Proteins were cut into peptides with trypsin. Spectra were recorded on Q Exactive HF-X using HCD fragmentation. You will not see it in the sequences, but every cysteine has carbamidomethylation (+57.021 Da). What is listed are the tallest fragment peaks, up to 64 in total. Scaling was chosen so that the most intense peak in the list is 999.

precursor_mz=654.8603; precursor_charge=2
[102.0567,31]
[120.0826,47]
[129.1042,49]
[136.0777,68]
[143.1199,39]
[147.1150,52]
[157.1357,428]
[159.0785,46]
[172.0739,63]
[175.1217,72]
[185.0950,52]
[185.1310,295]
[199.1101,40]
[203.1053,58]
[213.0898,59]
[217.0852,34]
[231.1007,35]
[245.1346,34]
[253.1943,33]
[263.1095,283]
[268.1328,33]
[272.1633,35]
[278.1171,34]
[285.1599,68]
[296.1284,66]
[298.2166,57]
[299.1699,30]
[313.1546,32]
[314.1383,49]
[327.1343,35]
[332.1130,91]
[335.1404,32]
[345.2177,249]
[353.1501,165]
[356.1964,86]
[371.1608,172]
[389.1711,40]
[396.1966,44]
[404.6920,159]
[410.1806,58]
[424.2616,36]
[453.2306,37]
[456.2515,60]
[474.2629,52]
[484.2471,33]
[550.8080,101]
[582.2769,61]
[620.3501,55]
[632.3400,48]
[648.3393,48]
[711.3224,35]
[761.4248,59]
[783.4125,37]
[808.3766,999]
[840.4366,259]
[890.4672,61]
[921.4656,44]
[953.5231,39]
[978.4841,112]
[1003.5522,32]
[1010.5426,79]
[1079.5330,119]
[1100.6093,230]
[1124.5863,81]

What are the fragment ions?
* 157.1357 = a(2)
* 185.1310 = b(2)
* 840.4366 = y(7)
* 345.2177 = y(3)
* 356.1964 = b(4)
* 1124.5863 = y(10)
* 1010.5426 = y(9)
* 285.1599 = internal-LNG
* 136.0777 = Y immonium
* 456.2515 = y(4)-NH3
* 620.3501 = y(5)
* 147.1150 = y(1)
* 129.1042 = y(1)-H2O
* 120.0826 = F immonium
* 953.5231 = y(8)
* 783.4125 = y(6)

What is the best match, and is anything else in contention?
ALNGLGYFQPTK
Conf.: 99%
Alternative assignments: none close
Likely also present: ETTGLPEEFMR, charge 2, m/z 655.32; its peaks: y(1) 175.1217, b(2) 231.1007, b(4) 389.1711, y(3) 453.2306, y(4) 582.2769, y(5) 711.3224, y(6) 808.3766, y(7) 921.4656, y(8) 978.4841, y(9) 1079.5330